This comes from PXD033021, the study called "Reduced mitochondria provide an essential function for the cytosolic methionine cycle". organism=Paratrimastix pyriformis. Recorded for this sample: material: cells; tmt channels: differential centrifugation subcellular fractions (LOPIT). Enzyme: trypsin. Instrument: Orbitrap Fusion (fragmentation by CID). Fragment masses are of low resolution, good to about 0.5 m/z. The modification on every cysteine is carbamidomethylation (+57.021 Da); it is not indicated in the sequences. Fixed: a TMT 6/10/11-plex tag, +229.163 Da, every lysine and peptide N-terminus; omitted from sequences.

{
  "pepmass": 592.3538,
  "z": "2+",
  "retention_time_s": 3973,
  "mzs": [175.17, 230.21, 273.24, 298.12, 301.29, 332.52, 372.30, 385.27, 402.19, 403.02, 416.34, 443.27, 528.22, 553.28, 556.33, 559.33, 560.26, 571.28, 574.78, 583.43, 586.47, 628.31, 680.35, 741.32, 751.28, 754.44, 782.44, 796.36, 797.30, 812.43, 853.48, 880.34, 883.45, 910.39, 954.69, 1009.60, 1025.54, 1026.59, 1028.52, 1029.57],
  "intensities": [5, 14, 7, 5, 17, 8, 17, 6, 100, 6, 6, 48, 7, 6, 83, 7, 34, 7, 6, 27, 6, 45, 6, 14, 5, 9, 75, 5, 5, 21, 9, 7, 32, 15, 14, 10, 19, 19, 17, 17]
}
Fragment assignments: 402.19 -> y4, 556.33 -> b4, 782.44 -> b6, 443.27 -> b3, 628.31 -> y6, 883.45 -> y9, 583.43 -> precursor-H2O++, 812.43 -> y8, 372.30 -> b2, 301.29 -> b1, 910.39 -> b8, 741.32 -> y7, 1009.60 -> b9, 754.44 -> a6, 853.48 -> b7, 273.24 -> a1, 528.22 -> a4, 403.02 -> y4 iso1, 385.27 -> y4-NH3, 175.17 -> y1
What it could be:
1) AAAIPEAGVR	99%
Molecular formula: C49[13C]4H91N14[15N]O15 | Mass error: +0.6 ppm | Intensity explained: 72% | Bonds covered: 8 of 9 | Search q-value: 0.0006 | Species: Paratrimastix pyriformis | Precursor neutral mass: 1182.693 Da